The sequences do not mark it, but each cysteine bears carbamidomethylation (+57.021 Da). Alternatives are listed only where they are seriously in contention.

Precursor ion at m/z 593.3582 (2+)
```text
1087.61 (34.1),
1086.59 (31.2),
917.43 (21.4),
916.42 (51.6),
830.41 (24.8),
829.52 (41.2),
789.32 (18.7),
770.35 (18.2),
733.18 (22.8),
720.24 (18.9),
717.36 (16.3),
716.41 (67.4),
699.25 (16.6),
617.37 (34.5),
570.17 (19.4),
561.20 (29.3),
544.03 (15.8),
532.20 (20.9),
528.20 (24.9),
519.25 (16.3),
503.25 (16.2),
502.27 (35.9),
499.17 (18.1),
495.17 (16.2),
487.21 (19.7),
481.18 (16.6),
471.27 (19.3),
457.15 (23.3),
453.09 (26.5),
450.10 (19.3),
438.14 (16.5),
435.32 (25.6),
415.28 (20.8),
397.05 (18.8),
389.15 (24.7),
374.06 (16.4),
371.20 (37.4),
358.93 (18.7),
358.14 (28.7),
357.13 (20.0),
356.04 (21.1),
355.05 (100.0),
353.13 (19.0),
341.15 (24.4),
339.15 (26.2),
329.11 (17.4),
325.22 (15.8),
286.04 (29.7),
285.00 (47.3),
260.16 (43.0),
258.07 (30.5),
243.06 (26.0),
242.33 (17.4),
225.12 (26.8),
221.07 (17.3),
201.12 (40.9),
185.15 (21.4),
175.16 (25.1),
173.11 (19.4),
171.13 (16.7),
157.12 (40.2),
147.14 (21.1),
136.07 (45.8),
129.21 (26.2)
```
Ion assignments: 147.14 (y1); 157.12 (b2); 260.16 (y2); 329.11 (a4); 339.15 (b4-H2O); 371.20 (y3-H2O); 389.15 (y3); 415.28 (y7(2+)); 502.27 (y4); 503.25 (y4 isotope); 544.03 (y10(2+)); 617.37 (y5); 716.41 (y6); 717.36 (y6 isotope); 829.52 (y7); 830.41 (y7 isotope); 916.42 (y8); 917.43 (y8 isotope); 1086.59 (y10)
Interpretation: VGLSLVDIEIK
How sure: secure, 99%
Modified residues: none
Error: +0.2 ppm
Share of listed intensity explained: 35%
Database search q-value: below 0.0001
Order not shown by the fragments: none

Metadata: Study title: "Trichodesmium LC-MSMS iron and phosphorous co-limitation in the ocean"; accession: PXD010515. The sample originates from Trichodesmium erythraeum IMS101. Sample conditions: strain: IMS101. Proteins were cut into peptides with trypsin. Acquisition instrument: Orbitrap Fusion. Fragment m/z values are accurate only to about 0.5.